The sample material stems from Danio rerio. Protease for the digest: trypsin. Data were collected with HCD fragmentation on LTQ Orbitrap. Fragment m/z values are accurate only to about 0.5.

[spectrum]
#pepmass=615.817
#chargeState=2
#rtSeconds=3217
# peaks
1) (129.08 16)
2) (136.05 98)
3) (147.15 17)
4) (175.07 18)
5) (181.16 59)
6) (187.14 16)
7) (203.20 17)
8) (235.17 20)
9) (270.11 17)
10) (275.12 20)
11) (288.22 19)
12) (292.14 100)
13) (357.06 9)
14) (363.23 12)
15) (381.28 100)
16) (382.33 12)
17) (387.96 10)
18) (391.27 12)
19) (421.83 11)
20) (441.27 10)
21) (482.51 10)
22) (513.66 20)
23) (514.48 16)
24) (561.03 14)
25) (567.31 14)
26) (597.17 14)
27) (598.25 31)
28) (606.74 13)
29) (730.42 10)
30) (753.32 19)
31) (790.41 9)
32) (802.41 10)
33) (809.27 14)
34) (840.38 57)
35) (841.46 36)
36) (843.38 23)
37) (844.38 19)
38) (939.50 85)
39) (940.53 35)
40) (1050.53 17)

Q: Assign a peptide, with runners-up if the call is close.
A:
#1 YQVSWSVPHK | 99%

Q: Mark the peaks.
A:
| m/z | ion |
|---|---|
| 292.14 | b2 |
| 381.28 | y3 |
| 939.50 | y8 |
| 840.38 | y7 |
| 841.46 | y7 isotope |
| 940.53 | y8 isotope |
| 275.12 | b2-NH3 |
| 753.32 | y6 |
| 147.15 | y1 |
| 1050.53 | y9-NH3 |
| 129.08 | y1-H2O |
| 567.31 | y5 |
| 606.74 | p-H2O²⁺ |
| 391.27 | b3 |
| 382.33 | y3 isotope |
| 363.23 | a3 or y3-H2O |

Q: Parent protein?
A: Translocon-associated protein subunit delta (ssr4, Q6IQ57), residues 81 to 90.

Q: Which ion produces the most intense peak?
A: That's b2 at m/z 292.14, in other words the first 2 residues (YQ), charge 1+.

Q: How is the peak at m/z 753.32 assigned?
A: The m/z 753.32 peak is y6, meaning the last 6 residues (WSVPHK), charge 1+.